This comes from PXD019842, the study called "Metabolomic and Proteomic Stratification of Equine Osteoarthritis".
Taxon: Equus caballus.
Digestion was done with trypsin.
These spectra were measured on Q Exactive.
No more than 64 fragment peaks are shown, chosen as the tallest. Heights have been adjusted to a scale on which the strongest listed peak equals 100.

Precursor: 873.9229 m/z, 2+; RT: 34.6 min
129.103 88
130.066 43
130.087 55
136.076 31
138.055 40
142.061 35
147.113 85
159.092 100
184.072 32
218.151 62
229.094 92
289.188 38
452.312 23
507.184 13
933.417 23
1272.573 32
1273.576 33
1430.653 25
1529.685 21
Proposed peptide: [Carbamidomethyl]-GNYDAAQRGPGGAWAAK (speculative)
Peak identities:
129.103 88 y(1)-H2O
130.066 43 ?
130.087 55 y(1)-NH3
136.076 31 imm(Y)
138.055 40 ?
142.061 35 ?
147.113 85 y(1)
159.092 100 imm(W)
184.072 32 ?
218.151 62 y(2)
229.094 92 b(2)
289.188 38 y(3)
452.312 23 ?
507.184 13 b(4)
933.417 23 b(8)
1272.573 32 b(13)
1273.576 33 b(13) M+1
1430.653 25 ?
1529.685 21 b(15)